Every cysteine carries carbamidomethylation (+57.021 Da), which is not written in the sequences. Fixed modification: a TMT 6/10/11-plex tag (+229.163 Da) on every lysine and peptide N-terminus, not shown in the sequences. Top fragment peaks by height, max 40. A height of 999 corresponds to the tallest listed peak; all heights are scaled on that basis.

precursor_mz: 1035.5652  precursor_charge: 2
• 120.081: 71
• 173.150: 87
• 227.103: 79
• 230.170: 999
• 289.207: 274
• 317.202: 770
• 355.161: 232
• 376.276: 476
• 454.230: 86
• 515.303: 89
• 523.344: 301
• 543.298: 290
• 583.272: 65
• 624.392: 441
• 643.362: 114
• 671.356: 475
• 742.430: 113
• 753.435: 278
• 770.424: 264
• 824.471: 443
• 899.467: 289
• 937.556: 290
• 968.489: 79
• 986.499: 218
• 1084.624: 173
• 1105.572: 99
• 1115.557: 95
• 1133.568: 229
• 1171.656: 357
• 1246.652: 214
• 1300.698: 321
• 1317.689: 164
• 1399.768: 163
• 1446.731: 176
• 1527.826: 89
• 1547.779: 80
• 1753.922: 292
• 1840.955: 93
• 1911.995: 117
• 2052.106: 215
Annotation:
120.081  Imm-F
227.103  internal PE
230.170  tag ion
289.207  a1
317.202  b1
355.161  internal PEQ
376.276  y1
454.230  internal PEQV
515.303  a3
523.344  y2
543.298  b3
583.272  internal PEQVE
624.392  y3
643.362  a4
671.356  b4
742.430  a5
753.435  y4
770.424  b5
824.471  y5
899.467  b6
937.556  y6
968.489  b7-H2O
986.499  b7
1084.624  y7
1105.572  a8
1115.557  b8-H2O
1133.568  b8
1171.656  y8
1246.652  b9
1300.698  y9
1317.689  b10
1399.768  y10
1446.731  b11
1527.826  y11
1547.779  b12
1753.922  y13
Rank 1: SPEQVESFLAETFK
Confidence: 0.99
Modified residues: only the fixed ones
Calculated monoisotopic mass: 2069.1087 Da
Mass error: +3.5 ppm
Intensity explained: 95%
Bond coverage: 12 of 13
Observed mass: 2069.116 Da
Residues the ladder does not order: P2-E3

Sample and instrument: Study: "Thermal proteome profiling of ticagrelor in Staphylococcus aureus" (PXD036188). Species: Staphylococcus aureus. Experimental condition: tmt mix: ticagrelor doses and temperatures (2D thermal proteome profiling). Digestion enzyme: trypsin. The spectra were recorded on Q Exactive.